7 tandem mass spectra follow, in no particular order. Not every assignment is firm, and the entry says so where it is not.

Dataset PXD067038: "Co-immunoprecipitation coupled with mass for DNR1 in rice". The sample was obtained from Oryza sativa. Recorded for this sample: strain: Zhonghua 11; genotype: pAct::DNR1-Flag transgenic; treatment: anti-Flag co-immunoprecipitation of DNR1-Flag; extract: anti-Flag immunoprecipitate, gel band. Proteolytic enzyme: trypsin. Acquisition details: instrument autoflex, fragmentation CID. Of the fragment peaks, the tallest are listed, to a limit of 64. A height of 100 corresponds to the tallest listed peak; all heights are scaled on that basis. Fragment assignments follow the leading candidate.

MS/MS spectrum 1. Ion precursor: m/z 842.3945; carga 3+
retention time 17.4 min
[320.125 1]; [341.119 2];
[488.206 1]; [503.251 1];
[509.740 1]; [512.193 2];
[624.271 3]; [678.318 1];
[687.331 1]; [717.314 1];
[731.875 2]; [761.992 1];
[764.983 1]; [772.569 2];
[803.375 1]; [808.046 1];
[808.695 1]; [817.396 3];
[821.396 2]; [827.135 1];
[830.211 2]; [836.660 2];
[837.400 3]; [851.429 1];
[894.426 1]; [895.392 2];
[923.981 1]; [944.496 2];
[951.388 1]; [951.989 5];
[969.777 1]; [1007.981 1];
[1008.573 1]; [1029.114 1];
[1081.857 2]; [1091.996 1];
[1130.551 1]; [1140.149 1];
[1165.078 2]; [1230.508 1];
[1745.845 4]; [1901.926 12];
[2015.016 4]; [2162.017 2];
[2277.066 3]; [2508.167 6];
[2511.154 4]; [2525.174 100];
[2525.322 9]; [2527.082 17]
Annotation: 1745.85 -> y16 | 1901.93 -> y18 | 2015.02 -> y19 | 624.27 -> b5 | 1130.55 -> y21-NH3++
Hits:
1. TM(+15.99)DFLGVNPNSFDGHGNFTIGLR | 60%
2. other | 40%
Measured neutral mass: 2524.162 Da

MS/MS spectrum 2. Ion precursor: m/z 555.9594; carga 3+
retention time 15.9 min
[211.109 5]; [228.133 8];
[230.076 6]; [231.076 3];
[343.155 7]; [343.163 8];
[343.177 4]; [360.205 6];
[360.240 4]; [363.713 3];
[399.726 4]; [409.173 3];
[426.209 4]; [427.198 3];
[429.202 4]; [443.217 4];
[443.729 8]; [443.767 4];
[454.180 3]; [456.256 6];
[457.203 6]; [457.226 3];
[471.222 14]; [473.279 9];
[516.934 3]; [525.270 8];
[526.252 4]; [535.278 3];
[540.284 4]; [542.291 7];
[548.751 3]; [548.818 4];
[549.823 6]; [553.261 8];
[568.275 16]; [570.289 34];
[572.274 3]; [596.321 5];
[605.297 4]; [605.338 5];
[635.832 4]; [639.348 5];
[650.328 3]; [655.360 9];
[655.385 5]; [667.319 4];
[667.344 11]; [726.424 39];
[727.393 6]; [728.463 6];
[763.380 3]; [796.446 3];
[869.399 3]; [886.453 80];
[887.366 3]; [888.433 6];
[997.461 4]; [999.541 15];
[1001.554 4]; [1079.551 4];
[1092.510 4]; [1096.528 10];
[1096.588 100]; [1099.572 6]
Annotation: 360.21 -> y3 | 473.28 -> y4 | 655.39 -> y6 | 726.42 -> y7 | 363.71 -> y7++ | 886.45 -> y8 | 443.73 -> y8++ | 999.54 -> y9 | 1096.59 -> y10 | 605.34 -> y11++ | 228.13 -> b2 | 343.16 -> b3 | 457.20 -> b4 | 570.29 -> b5 | 667.34 -> b6 | 343.18 -> y3-NH3 | 456.26 -> y4-NH3 | 1079.55 -> y10-NH3 | 540.28 -> y10-NH3++ | 211.11 -> b2-NH3 | 553.26 -> b5-NH3 | 542.29 -> a5 | 639.35 -> a6 | 230.08 -> DN internal
Hits:
1. VQDNIPIC(+57.02)AS(-18.01)IIGQR | 85%
2. other | 15%
Elemental formula: C71H120N22O22S; Measured neutral mass: 1664.856 Da; Residues the ladder does not order: V1-Q2, S10-I11, G13-R15

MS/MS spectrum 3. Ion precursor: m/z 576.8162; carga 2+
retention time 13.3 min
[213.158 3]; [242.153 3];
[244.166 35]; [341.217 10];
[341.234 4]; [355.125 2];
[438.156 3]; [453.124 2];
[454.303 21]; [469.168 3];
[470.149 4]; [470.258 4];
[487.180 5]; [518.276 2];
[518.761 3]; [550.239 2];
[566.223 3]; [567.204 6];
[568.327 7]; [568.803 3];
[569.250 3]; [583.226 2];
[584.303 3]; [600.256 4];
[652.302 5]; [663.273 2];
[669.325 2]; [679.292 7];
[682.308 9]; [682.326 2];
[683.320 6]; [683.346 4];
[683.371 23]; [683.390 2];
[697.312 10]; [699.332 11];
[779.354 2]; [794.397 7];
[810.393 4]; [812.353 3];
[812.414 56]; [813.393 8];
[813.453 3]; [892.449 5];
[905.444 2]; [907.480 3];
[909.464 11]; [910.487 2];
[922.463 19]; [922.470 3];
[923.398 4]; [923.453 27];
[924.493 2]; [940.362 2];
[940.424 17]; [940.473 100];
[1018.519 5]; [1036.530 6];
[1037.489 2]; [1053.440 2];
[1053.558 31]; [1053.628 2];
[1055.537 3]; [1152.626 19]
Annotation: 244.17 -> y2 | 454.30 -> y4 | 683.37 -> y6 | 812.41 -> y7 | 940.47 -> y8 | 1053.56 -> y9 | 213.16 -> b2 | 341.22 -> b3 | 470.26 -> b4 | 584.30 -> b5 | 699.33 -> b6 | 909.46 -> b8 | 794.40 -> y7-H2O | 922.46 -> y8-H2O | 923.45 -> y8-NH3 | 1036.53 -> y9-NH3 | 518.28 -> y9-H2O++ | 682.31 -> b6-NH3 | 779.35 -> b7-NH3 | 892.45 -> b8-NH3 | 1152.63 -> p | 487.18 -> QENN(+0.98) internal
Hits:
1. VLQENN(+0.98)PIPK | 90%
2. VLQEN(+0.98)NPIPK | 10%
Too few site-determining ions to place the modification firmly.
Elemental formula: C51H85N13O17; Measured neutral mass: 1151.618 Da; Residues the ladder does not order: P7-I8, P9-K10

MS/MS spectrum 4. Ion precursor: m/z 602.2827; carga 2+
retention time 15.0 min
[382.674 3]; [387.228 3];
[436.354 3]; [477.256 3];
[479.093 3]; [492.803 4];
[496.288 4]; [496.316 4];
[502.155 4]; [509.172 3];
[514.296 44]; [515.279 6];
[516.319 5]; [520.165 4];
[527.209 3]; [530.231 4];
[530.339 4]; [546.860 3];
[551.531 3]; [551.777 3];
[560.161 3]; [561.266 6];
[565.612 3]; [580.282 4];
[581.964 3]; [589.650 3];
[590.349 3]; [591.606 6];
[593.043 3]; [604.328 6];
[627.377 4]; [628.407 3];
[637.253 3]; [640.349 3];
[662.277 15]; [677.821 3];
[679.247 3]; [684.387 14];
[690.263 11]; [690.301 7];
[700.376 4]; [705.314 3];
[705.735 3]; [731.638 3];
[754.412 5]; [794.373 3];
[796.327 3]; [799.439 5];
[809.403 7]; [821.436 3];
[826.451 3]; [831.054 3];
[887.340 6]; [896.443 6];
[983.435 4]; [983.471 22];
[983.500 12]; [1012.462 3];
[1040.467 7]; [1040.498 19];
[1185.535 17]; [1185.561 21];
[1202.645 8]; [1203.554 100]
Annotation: 514.30 -> y4 | 627.38 -> y5 | 684.39 -> y6 | 799.44 -> y7 | 896.44 -> y8 | 983.47 -> y9 | 1040.50 -> y10 | 520.17 -> b5 | 690.26 -> b7 | 496.29 -> y4-H2O | 502.16 -> b5-H2O | 662.28 -> a7 | 1203.55 -> p
Hits:
1. YGSD(-18.01)DGLPELR | 80%
2. YGSDD(-18.01)GLPELR | 5%
3. other | 15%
Too few site-determining ions to place the modification firmly.
Measured neutral mass: 1202.551 Da

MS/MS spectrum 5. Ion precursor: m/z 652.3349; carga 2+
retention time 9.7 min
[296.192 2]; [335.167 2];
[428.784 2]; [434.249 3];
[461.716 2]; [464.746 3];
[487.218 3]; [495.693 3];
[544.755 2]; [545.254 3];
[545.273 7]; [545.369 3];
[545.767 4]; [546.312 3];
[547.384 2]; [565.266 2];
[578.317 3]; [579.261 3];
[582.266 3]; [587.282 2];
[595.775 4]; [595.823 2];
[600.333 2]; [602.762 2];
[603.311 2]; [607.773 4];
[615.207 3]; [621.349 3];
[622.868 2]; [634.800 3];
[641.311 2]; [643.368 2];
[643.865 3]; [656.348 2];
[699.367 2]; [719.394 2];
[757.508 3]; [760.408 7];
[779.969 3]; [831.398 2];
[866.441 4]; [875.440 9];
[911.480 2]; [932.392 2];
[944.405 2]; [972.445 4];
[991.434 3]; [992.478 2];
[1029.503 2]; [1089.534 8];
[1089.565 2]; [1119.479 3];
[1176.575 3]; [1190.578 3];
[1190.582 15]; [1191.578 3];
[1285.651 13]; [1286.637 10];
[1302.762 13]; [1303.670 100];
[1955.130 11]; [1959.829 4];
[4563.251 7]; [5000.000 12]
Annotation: 760.41 -> y5 | 875.44 -> y6 | 1089.53 -> y8 | 545.27 -> y8++ | 1190.58 -> y9 | 866.44 -> b7 | 1029.50 -> b8 | 972.45 -> y7-H2O | 487.22 -> y7-NH3++ | 587.28 -> y9-NH3++ | 296.19 -> b3-H2O | 1303.67 -> p | 1191.58 -> y9 M+1
Hits:
1. ITVDDKH(+57.02)YQK | 20%
2. ITVDDK(+57.02)HYQK | 20%
3. other | 60%
Too few site-determining ions to place the modification firmly.
Measured neutral mass: 1302.655 Da

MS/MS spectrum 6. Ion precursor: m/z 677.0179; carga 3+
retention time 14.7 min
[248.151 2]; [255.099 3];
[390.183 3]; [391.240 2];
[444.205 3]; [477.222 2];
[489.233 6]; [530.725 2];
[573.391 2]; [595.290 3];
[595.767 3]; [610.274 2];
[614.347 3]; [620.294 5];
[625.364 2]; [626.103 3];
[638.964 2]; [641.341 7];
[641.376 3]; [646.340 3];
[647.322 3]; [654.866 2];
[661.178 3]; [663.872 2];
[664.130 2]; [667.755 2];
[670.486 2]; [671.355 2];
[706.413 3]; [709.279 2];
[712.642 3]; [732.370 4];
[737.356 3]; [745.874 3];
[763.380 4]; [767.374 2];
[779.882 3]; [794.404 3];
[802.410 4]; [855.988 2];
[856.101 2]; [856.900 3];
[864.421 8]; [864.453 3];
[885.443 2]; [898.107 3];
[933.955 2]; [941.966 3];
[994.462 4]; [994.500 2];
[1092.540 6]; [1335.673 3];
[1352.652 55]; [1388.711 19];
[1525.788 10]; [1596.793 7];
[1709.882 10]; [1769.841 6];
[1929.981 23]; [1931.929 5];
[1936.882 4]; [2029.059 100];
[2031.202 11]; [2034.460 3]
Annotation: 646.34 -> y12++ | 1388.71 -> y13 | 1525.79 -> y14 | 763.38 -> y14++ | 1596.79 -> y15 | 1709.88 -> y16 | 1929.98 -> y18 | 641.34 -> b6 | 1769.84 -> b17 | 885.44 -> b17++ | 941.97 -> b18++ | 595.77 -> b12-NH3++ | 671.36 -> p-NH3+++
Hits:
1. VGYIAHPN(-17.03)EADGLHAQLLK | 20%
2. VGYIAHPNEADGLHAQ(-17.03)LLK | 15%
3. other | 65%
Too few site-determining ions to place the modification firmly.
Measured neutral mass: 2028.032 Da

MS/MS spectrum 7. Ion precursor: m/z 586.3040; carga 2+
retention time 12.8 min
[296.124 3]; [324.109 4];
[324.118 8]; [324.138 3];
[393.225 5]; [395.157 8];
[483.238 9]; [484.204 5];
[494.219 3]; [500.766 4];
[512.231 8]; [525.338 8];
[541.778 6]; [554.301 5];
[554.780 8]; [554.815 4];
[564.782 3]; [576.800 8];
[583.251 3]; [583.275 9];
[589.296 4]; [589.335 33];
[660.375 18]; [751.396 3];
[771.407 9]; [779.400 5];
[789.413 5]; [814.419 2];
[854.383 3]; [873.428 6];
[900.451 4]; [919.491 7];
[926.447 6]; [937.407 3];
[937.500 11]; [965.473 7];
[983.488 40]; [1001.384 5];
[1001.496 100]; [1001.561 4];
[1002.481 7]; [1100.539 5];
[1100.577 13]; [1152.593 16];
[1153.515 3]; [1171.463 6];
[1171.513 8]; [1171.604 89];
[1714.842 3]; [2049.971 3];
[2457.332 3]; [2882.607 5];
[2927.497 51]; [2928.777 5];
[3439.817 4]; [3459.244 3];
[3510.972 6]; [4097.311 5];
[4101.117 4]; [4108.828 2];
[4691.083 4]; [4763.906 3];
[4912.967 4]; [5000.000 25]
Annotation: 589.34 -> y5 | 660.38 -> y6 | 789.41 -> y7 | 1001.50 -> y9 | 1100.58 -> y10 | 512.23 -> b5 | 583.28 -> b6 | 779.40 -> b8 | 926.45 -> b9 | 525.34 -> y5-CH4SO | 771.41 -> y7-H2O | 873.43 -> y8-NH3 | 937.50 -> y9-CH4SO | 983.49 -> y9-H2O | 541.78 -> y10-H2O++ | 494.22 -> b5-H2O | 751.40 -> a8 | 1171.60 -> p
Hits:
1. AVE(-18.01)TEAPVM(+15.99)VK | 50%
2. AVET(-18.01)EAPVM(+15.99)VK | 35%
Too few site-determining ions to place the modification firmly.
Measured neutral mass: 1170.593 Da